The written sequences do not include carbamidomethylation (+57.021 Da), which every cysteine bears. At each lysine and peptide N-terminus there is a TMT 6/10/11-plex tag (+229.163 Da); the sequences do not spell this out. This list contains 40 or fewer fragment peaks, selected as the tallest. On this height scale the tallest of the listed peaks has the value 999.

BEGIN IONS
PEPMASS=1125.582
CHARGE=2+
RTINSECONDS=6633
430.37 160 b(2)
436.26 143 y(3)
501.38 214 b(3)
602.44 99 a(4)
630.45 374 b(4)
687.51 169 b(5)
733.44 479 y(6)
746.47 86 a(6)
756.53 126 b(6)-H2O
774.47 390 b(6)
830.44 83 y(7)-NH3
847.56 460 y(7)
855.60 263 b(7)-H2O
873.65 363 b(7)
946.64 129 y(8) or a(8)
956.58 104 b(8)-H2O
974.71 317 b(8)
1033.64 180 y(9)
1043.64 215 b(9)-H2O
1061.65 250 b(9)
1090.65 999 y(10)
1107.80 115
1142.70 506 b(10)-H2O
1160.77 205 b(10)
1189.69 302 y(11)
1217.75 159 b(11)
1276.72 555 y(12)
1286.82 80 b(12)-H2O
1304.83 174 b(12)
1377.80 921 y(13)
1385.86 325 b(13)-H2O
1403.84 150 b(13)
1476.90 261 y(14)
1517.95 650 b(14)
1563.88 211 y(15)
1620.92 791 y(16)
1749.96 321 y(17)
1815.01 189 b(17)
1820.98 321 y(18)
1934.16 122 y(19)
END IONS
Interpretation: SLAEGSVTSVGSVNPAENFR (very strong, 99%)
Theoretical neutral mass: 2249.1491 Da; Explained intensity: 99%; Taxon: Homo sapiens; Precursor neutral mass: 2249.149 Da; Order not fixed by the main ion series: P15-E17, N18-R20

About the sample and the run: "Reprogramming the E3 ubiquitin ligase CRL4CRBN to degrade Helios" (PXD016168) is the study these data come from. organism=Homo sapiens. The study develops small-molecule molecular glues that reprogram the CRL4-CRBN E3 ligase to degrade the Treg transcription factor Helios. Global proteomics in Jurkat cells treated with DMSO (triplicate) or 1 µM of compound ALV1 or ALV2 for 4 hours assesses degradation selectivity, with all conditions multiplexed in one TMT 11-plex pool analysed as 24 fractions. The sample: run type: fraction series; strain: Jurkat; material: cells; health: T-cell acute lymphoblastic leukemia cell line; time: 4 hours; tmt channels: vehicle (DMSO) x3, ALV1 1 µM, ALV2 1 µM; fraction: 18. The proteins had been digested by trypsin. Recorded with CID fragmentation (instrument: Orbitrap Fusion Lumos). MS2 resolution: low (0.5 m/z tolerance).